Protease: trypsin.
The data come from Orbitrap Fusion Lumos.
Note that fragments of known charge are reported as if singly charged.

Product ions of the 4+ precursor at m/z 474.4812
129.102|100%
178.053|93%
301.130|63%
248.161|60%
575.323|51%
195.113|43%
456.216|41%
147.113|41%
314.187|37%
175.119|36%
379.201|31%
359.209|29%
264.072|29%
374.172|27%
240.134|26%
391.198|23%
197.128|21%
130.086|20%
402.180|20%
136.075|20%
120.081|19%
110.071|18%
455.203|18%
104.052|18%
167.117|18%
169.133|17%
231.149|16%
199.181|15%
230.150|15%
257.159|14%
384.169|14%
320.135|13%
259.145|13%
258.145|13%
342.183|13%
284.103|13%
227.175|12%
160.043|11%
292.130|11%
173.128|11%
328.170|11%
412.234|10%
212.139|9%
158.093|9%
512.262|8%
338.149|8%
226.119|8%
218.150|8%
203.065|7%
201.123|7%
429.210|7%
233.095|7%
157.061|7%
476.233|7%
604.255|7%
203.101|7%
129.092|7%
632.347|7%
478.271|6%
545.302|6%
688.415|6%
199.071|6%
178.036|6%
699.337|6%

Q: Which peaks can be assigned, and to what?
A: 147.113: y1, 248.161: y2, 379.201: y3, 478.271: y4, 575.323: y5, 545.302: y10++, 301.130: b2, 402.180: b3, 604.255: b5, 129.102: y1-H2O, 130.086: y1-NH3, 230.150: y2-H2O, 384.169: b3-H2O, 455.203: b4-H2O, 328.170: internal-PVM, 104.052: imm. M, 110.071: imm. H, 136.075: imm. Y

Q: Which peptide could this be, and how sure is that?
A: YHTAMSDGSEKIPVMTK
Probability correct: 0.99

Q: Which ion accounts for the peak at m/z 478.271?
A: m/z 478.271, ion y4, the last 4 residues (VMTK), charge 1+.